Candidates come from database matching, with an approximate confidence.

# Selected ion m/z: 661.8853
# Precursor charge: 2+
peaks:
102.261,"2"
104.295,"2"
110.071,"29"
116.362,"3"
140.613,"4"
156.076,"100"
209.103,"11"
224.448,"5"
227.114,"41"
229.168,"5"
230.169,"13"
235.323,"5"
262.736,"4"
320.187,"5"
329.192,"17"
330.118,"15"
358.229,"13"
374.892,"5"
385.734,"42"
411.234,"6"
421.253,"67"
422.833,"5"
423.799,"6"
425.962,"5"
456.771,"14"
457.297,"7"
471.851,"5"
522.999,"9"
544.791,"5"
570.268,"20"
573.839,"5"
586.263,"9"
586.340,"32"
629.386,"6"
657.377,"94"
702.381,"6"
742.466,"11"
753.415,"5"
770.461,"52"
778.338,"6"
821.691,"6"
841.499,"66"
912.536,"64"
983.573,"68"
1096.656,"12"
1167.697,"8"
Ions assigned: y1 (156.076), y2 (227.114), y4 (411.234), b2 (358.229), b3 (457.297), b4 (586.340), b5 (657.377), b6 (770.461), b7 (841.499), b8 (912.536), b9 (983.573), b10 (1096.656), b11 (1167.697), y2-18 (209.103), a5 (629.386), a6 (742.466), immonium H (110.071), cleaved tag (230.169)
Shortlist:
  [TMT6plex]-GAVEALAAALAH	firm
Molecular formula: C56[13C]4H100N15[15N]O17
Precursor mass error: +0.3 ppm
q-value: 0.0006
Measured neutral mass: 1321.756 Da
Termini: one end was not made by the enzyme

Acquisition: Derived from Canis lupus familiaris. Conditions of this sample: strain: MDCK-II. The digestion used trypsin. Acquired on Orbitrap Fusion Lumos.